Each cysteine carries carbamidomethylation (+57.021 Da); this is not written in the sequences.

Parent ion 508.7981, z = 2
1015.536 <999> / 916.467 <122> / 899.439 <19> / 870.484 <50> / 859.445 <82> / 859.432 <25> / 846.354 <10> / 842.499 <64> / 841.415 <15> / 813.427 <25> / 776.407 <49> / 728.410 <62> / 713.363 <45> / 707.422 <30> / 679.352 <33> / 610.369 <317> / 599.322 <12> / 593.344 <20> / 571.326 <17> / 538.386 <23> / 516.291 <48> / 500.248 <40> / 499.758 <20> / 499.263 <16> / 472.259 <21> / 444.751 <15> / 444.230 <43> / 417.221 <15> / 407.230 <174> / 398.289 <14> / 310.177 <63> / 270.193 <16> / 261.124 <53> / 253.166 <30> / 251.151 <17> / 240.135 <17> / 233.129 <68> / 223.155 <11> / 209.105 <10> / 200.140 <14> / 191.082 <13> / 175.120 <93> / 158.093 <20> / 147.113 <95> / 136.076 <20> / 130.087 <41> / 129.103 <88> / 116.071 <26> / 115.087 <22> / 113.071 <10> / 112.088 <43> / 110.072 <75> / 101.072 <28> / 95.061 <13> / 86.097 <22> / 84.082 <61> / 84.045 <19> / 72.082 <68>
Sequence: LRKPDPYK (prob. 99%)
PTMs: none
Chemical formula: C47H77N13O12
Calculated monoisotopic mass: 1015.5815 Da
Precursor error: +0.2 ppm
Protein match: Large ribosomal subunit protein uL6 (rplF, A0ABY3Z5S3)
Location: 152-159
Species: Streptomyces rimosus
Neutral mass: 1015.582 Da
Explained peaks:
1015.536 <999> "n/a" / 916.467 <122> "n/a" / 899.439 <19> "n/a" / 870.484 <50> "b7" / 859.445 <82> "n/a" / 859.432 <25> "n/a" / 846.354 <10> "n/a" / 842.499 <64> "n/a" / 841.415 <15> "n/a" / 813.427 <25> "n/a" / 776.407 <49> "n/a" / 728.410 <62> "n/a" / 713.363 <45> "n/a" / 707.422 <30> "b6" / 679.352 <33> "n/a" / 610.369 <317> "b5" / 599.322 <12> "n/a" / 593.344 <20> "b5-NH3" / 571.326 <17> "n/a" / 538.386 <23> "n/a" / 516.291 <48> "n/a" / 500.248 <40> "n/a" / 499.758 <20> "n/a" / 499.263 <16> "n/a" / 472.259 <21> "n/a" / 444.751 <15> "n/a" / 444.230 <43> "n/a" / 417.221 <15> "n/a" / 407.230 <174> "y3" / 398.289 <14> "b3" / 310.177 <63> "y2" / 270.193 <16> "b2" / 261.124 <53> "n/a" / 253.166 <30> "b2-NH3" / 251.151 <17> "n/a" / 240.135 <17> "n/a" / 233.129 <68> "n/a" / 223.155 <11> "n/a" / 209.105 <10> "n/a" / 200.140 <14> "n/a" / 191.082 <13> "n/a" / 175.120 <93> "n/a" / 158.093 <20> "n/a" / 147.113 <95> "y1" / 136.076 <20> "immonium Y" / 130.087 <41> "y1-NH3" / 129.103 <88> "y1-H2O" / 116.071 <26> "n/a" / 115.087 <22> "n/a" / 113.071 <10> "n/a" / 112.088 <43> "immonium R-NH3" / 110.072 <75> "n/a" / 101.072 <28> "n/a" / 95.061 <13> "n/a" / 86.097 <22> "immonium L/I" / 84.082 <61> "immonium K-NH3" / 84.045 <19> "n/a" / 72.082 <68> "n/a"

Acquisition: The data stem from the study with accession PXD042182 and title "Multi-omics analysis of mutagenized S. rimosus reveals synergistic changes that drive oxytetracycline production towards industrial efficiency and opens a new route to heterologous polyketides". The sample was obtained from Streptomyces rimosus subsp. rimosus. The sample: material: cells. Enzyme: trypsin. Note that the instrument was Q Exactive HF. Peaks come from MaxQuant's processed lists, in which most multiply charged fragments are given as 1+.